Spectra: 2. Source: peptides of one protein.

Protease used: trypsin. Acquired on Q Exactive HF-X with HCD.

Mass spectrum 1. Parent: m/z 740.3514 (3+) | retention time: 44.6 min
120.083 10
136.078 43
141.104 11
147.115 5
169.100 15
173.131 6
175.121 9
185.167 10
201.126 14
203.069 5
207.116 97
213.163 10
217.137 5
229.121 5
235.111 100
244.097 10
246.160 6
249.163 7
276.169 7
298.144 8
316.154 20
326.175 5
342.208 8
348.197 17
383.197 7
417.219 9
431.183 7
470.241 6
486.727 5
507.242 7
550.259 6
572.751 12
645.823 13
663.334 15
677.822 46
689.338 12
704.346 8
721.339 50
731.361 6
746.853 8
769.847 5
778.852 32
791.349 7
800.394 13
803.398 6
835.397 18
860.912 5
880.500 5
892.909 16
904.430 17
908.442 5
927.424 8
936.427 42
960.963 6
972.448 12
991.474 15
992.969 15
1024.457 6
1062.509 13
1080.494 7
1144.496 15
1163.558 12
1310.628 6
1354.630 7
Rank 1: AYLSDLDSPIGDGDHGVNM(ox)AR (confidence 99%)
Assignments:
235.111: b2
207.116: a2
721.339: y14 2+
677.822: y13 2+
136.078: Imm-Y
936.427: y18 2+
778.852: b15 2+
316.154: int LSD
835.397: y16 2+
904.430: y18-CH4SO 2+
348.197: b3
892.909: y17 2+
992.969: y19 2+
1144.496: y11
201.126: int LS
645.823: y13-CH4SO 2+
800.394: y7
689.338: y14-CH4SO 2+
972.448: y9
572.751: y11 2+
175.121: y1
417.219: b4-H2O
298.144: int LSD-H2O
927.424: y18-H2O 2+
507.242: y4
1354.630: y13
431.183: int SDLD
383.197: int PIGD
1080.494: y11-CH4SO
173.131: int LS-CO
246.160: y2
803.398: y16-CH4SO 2+
550.259: b5
486.727: y9 2+
229.121: int DL
203.069: int SD
769.847: b15-H2O 2+
860.912: y17-CH4SO 2+
908.442: y9-CH4SO
Another precursor seems to contribute: APFTASIDADDVEK, charge 2, m/z 739.86; its peaks: y1 147.115, b2 169.100, y7 791.349, y9 991.474, y10 1062.509, y11 1163.558, y12 1310.628

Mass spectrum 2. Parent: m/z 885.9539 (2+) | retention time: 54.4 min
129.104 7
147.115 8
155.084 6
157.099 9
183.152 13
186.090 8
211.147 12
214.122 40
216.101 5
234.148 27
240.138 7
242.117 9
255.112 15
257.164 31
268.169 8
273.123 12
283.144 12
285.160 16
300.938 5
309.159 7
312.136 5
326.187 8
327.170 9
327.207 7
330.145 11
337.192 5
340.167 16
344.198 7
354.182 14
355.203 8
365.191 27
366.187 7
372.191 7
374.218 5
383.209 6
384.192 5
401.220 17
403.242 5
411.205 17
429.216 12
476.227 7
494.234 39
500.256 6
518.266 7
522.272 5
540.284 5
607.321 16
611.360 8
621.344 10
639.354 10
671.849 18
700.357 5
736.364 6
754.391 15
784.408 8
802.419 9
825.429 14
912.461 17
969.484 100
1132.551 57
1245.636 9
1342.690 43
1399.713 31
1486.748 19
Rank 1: VGGASGPLYGSAFIEMSK (confidence 99%)
Assignments:
969.484: y9
1132.551: y10
1342.690: y12
214.122: b3
494.234: y4
257.164: a4
1399.713: y13
234.148: y2
365.191: y3
1486.748: y14
671.849: y12 2+
401.220: a6
411.205: b6-H2O
912.461: y8
607.321: y5
285.160: b4
754.391: y6
825.429: y7
354.182: b5-H2O
183.152: int PL-CO
273.123: int GGAS
211.147: int PL
429.216: b6
639.354: b8
621.344: b8-H2O
242.117: int SGP
1245.636: y11
802.419: b9
157.099: b2
355.203: int SGPL
147.115: y1
268.169: int GPL
611.360: a8
784.408: b9-H2O
186.090: int GGA
129.104: a2
344.198: a5
476.227: y4-H2O
372.191: b5
518.266: int PLYGS
155.084: int GP
700.357: y13 2+
216.101: int GAS

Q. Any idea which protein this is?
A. phosphoenolpyruvate--glycerone phosphotransferase (dhaL, A0A1D2KTQ8, Brochothrix thermosphacta).

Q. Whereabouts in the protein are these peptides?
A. AYLSDLDSPIGDGDHGVNMAR (23-43), VGGASGPLYGSAFIEMSK (75-92).

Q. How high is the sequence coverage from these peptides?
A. Residues covered: 39; residues in the protein: 198; coverage: 20%.